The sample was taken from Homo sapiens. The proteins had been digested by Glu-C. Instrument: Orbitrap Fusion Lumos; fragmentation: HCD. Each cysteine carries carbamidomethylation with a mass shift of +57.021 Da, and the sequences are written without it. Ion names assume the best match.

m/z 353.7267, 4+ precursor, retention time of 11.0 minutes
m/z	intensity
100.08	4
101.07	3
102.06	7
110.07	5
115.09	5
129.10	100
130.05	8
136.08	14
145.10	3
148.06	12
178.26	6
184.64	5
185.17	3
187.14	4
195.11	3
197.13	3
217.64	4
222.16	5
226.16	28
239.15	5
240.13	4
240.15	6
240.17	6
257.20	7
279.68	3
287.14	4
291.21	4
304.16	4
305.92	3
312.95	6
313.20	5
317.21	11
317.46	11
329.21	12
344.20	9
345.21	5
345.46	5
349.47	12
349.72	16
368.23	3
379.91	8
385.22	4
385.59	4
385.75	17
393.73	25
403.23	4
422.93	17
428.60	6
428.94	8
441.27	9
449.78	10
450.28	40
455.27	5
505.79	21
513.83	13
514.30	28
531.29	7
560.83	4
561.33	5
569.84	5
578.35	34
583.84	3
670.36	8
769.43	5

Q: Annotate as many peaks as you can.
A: 148.06: y1 +E; 304.16: y2 +R; 403.23: y3 +V; 531.29: y4 +Q; 344.20: y5^2 +R; 393.73: y6^2 +V; 450.28: y7^2 +L; 514.30: y8^2 +Q; 578.35: y9^2 +K; 428.60: y10^3 +K; 257.20: b2 +KK; 129.10: b2^2; 130.05: y1-18; 287.14: y2-17; 385.22: y3-18; 670.36: y5-17; 769.43: y6-17; 441.27: y7-18^2; 505.79: y8-17^2; 569.84: y9-17^2; 240.17: b2-17; 184.64: b3-17^2; 349.47: precursor-17^4; 101.07: immonium Q; 102.06: immonium E; 349.72: precursor-17^4 iso1; 428.94: y10^3 iso1

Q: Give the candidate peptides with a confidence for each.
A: KKKQLVRQVRE
Probability correct: 99%

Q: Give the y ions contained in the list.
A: y1, y2, y3, y4, y5, y6, y7, y8, y9 and y10.

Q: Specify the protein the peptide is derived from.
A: Myosin-9 (MYH9, P35579), residues 1583 to 1593.